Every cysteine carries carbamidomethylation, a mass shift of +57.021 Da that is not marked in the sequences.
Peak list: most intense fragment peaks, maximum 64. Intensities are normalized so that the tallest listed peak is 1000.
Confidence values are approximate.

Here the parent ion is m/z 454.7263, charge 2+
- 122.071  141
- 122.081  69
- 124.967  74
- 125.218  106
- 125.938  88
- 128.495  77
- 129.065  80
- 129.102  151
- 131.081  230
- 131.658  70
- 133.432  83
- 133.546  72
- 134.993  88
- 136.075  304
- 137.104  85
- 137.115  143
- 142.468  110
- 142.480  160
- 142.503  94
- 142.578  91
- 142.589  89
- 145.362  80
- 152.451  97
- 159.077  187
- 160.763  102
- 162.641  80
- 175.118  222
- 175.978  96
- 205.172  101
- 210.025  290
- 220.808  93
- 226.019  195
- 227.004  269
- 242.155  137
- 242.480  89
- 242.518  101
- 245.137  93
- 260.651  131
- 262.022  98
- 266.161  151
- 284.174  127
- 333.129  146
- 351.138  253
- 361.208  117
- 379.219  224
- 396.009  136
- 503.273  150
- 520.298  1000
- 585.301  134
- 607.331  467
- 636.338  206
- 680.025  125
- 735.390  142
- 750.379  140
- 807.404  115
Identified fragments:
242.155  y2 +SK(+8)
379.219  y3 +H
636.338  y5 +AW
750.379  y6 +N
807.404  y7 +G
159.077  b2 +TG
137.115  y1-H2O
361.208  y3-H2O
131.081  a2
Candidate peptides:
1. TGNAWHSK(+8) (prob. 0.99)
Elemental formula: C33[13C]6H57N11[15N]2O12 | Monoisotopic mass: 907.4392 Da | Precursor error: -1.2 ppm | Cleavages seen: 5 of 7 | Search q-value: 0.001 | Protein match: Poly [ADP-ribose] polymerase 1 (PARP1, P09874) | Taxon: Homo sapiens | Neutral mass: 907.438 Da | Residues whose order the peaks leave open: A4-W5, S7-K8

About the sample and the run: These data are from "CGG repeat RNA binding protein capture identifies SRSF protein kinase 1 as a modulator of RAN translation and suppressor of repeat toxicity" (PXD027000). Derived from Homo sapiens. The sample: strain: HEK293T; material: cells; extract: FLAG pull-down of PP7-tagged RNA. The proteins underwent trypsin digestion. Measured on Orbitrap Fusion (HCD).